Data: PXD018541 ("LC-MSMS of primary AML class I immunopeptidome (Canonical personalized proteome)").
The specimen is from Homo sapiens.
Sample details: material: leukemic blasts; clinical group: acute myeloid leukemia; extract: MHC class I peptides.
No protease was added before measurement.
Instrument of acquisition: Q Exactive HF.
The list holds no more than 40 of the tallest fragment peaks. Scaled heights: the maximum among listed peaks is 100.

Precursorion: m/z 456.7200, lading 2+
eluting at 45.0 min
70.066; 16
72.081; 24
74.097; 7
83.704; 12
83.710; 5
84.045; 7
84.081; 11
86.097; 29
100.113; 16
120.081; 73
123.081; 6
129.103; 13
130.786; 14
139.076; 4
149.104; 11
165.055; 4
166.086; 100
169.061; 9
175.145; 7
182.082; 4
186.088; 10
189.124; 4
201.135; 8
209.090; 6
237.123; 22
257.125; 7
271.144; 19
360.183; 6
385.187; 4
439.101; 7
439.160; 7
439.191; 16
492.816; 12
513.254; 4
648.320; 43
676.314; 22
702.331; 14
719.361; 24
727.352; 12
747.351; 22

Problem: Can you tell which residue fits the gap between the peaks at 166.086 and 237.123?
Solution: The residue mass of alanine (A) is 71.037, which matches the gap of 71.037.

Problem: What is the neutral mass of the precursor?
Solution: 911.425 Da. Working: subtract the proton mass 1.00728 from the m/z, then multiply by 2.

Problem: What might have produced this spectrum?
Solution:
- GQNRGYAF (confidence 0.95)

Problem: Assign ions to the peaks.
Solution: {"y1": 166.086, "y2": 237.123, "y6": 727.352, "b2": 186.088, "b5": 513.254, "b6": 676.314, "b7": 747.351, "b2-NH3": 169.061, "a6": 648.320, "a7": 719.361, "immonium Q-NH3": 84.045, "immonium F": 120.081}